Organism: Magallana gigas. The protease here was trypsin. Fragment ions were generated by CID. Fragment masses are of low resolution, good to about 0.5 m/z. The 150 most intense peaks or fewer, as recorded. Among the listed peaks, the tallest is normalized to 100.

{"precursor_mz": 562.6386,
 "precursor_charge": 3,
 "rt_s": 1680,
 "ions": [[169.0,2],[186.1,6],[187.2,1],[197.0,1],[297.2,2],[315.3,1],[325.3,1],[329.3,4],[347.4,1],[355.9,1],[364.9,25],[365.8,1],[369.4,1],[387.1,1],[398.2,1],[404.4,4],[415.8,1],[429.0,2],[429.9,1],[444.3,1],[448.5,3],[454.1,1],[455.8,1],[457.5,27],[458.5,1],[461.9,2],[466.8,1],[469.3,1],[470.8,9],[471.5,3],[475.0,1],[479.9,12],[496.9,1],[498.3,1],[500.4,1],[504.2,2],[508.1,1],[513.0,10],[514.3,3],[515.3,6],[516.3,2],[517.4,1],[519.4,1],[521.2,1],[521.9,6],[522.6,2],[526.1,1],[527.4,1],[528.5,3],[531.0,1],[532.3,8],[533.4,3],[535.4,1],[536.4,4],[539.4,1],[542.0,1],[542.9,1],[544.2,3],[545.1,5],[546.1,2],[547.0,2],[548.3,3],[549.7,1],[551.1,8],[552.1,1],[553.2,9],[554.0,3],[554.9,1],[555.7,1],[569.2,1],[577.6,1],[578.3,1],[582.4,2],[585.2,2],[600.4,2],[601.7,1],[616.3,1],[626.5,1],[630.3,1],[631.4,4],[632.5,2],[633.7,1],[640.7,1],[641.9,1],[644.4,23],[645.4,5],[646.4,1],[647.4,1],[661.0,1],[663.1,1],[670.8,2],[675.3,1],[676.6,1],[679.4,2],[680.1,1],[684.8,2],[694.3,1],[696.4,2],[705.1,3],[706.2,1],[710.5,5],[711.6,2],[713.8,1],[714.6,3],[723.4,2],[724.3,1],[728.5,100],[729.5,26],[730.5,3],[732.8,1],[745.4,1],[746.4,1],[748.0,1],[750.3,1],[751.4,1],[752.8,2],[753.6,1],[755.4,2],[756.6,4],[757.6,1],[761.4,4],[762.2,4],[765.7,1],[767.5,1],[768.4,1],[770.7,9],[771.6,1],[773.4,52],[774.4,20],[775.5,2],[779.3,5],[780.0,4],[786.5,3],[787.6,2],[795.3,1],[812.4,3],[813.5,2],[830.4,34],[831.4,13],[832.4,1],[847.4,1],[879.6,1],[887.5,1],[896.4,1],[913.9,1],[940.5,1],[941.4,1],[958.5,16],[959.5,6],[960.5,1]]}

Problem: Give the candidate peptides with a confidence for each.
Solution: ATRWEEGKPVQGSLK (confidence 99%)

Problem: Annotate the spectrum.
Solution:
- y(4)+, 404.4
- y(5)+ +Q, 532.3
- y(6)+ +V, 631.4
- y(7)+ +P, 728.5
- y(7)++, 364.9
- y(9)++ +GK, 457.5
- y(10)++ +E, 521.9
- y(12)++ +WE, 679.4
- b(5)+, 644.4
- b(6)+ +E, 773.4
- b(7)+ +G, 830.4
- b(8)+ +K, 958.5
- b(8)++, 479.9
- b(9)++ +P, 528.5
- b(14)++, 770.7
- y(10)-H2O++, 513.0
- b(6)-H2O+, 755.4
- b(7)-H2O+, 812.4
- b(8)-H2O++, 470.8
- y(5)+ isotope, 533.4
- y(6)+ isotope, 632.5
- b(5)+ isotope, 645.4
- y(7)+ isotope, 729.5
- b(6)+ isotope, 774.4
- b(7)-H2O+ isotope, 813.5
- b(7)+ isotope, 831.4
- b(8)+ isotope, 959.5